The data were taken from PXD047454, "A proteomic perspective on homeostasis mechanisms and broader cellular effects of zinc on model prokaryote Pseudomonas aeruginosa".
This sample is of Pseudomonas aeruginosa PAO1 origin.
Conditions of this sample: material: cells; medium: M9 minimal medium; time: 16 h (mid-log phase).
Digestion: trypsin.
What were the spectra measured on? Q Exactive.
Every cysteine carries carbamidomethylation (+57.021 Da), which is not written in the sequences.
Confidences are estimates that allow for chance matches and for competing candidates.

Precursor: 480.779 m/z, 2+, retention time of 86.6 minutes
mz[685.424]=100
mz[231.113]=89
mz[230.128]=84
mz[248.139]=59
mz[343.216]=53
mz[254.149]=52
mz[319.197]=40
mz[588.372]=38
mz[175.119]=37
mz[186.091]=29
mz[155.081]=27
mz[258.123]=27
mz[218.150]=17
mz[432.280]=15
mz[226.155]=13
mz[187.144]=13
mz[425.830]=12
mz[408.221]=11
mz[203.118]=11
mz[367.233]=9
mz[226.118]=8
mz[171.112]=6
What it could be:
* QFPGVITAK [secure]
Share of listed intensity explained: 58%; Cleavages seen: 5 of 8; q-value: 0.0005; From protein: LemA family protein (PA0537, Q9I5Z9); Location: 161-169; Residues whose order the peaks leave open: Q1-F2, G4-V5, A8-K9
Peaks accounted for:
int. PG 155.081
y2 218.150
a2 248.139
int. PGV 254.149
b2-H2O 258.123
y3 319.197
y7(2+) 343.216
int. PGVI 367.233
y4 432.280
y6 588.372
y7 685.424